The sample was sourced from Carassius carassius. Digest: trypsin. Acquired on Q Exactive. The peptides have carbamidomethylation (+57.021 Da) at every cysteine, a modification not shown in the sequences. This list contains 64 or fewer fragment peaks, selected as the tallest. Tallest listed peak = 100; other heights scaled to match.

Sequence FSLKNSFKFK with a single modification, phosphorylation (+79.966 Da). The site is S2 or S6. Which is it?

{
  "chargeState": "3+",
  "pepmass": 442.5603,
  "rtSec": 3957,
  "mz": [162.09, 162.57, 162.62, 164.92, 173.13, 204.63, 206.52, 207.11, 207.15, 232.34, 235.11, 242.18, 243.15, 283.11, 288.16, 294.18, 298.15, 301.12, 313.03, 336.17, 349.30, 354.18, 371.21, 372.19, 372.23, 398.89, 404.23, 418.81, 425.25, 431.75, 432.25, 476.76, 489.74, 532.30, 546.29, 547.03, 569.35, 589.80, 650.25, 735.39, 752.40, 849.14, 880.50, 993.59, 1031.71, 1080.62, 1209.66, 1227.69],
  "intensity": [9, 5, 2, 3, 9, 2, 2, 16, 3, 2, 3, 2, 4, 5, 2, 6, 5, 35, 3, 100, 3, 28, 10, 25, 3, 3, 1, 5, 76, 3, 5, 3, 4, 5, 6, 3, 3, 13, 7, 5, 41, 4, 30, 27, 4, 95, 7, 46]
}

For b2 at 235.11, y7^2+ at 489.74 and y8^2+ at 546.29, S6 gives a match and placement on S2 gives none. S6 carries the modification: FSLKNS(ph)FKFK.

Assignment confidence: 0.99
Assignments: 207.11 [a2]; 235.11 [b2]; 294.18 [y2]; 489.74 [y7^2+]; 546.29 [y8^2+]; 569.35 [y4]; 589.80 [y9^2+]; 752.40 [y6-H3PO4]; 880.50 [y7-H3PO4]; 993.59 [y8-H3PO4]; 1080.62 [y9-H3PO4]